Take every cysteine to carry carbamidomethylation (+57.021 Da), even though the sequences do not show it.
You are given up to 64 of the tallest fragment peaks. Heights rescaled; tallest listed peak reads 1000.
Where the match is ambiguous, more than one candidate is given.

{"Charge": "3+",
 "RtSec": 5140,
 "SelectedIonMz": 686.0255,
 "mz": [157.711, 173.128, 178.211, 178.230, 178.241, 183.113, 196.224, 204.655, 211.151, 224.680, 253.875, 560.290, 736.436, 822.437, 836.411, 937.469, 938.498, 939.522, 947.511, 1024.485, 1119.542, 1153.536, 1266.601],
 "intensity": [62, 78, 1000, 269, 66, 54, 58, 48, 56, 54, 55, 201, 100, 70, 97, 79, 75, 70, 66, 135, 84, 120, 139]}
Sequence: LSALYK(gg)LESDYEILER, 0.90
Elemental formula: C92H146N22O31
Calculated monoisotopic mass: 2055.0524 Da
From protein: Isoleucine--tRNA ligase, cytoplasmic (IARS1, P41252)
Protein's organism: Homo sapiens
Precursor neutral mass: 2055.055 Da
Peaks accounted for: y6+ at 822.44, y7+ at 937.47, y8+ at 1024.49, y9+ at 1153.54, y10+ at 1266.60, y12++ at 836.41, b2-H2O+ at 183.11, a2+ at 173.13

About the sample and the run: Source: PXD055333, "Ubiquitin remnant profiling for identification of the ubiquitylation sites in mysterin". The biological material was derived from Homo sapiens. Conditions of this sample: strain: HEK293T; material: cells; extract: K-ε-GG ubiquitin remnant peptide enrichment. The peptides come from proteins digested with trypsin. MS2 spectra: HCD, acquired on Orbitrap Fusion Lumos.